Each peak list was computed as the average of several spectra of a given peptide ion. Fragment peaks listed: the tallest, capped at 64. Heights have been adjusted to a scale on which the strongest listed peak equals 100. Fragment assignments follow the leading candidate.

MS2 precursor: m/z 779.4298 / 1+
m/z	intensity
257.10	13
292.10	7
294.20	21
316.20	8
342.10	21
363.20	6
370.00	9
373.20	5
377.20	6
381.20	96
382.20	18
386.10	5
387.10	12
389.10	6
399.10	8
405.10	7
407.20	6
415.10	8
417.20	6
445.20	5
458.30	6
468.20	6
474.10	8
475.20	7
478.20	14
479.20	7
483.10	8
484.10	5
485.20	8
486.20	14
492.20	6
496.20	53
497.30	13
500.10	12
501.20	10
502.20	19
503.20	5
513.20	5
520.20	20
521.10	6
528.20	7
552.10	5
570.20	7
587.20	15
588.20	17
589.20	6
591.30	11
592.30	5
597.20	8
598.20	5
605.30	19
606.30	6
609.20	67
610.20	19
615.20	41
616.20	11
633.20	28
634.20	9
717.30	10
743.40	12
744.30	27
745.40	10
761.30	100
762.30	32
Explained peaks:
y2 +FK: 294.20
y4 +DS: 496.20
y5 +L: 609.20
b4: 399.10
b5 +S: 486.20
b6 +F: 633.20
y4-H2O: 478.20
y5-H2O: 591.30
b6-H2O: 615.20
a6: 605.30
y3 or b4-H2O: 381.20
parent-H2O: 761.30
y4 13C: 497.30
y5-H2O 13C: 592.30
y5 13C: 610.20
b6-H2O 13C: 616.20
b6 13C: 634.20
ID: GILDSFK (99%)
Modified residues: none
Chemical formula: C36H58N8O11
From protein: ATP synthase subunit alpha (atpA, P0ABB0)
Residues: 502-508

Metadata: The biological source of the sample is Escherichia coli. Method used for fragmentation: CID. MS2 resolution: low (0.5 m/z tolerance).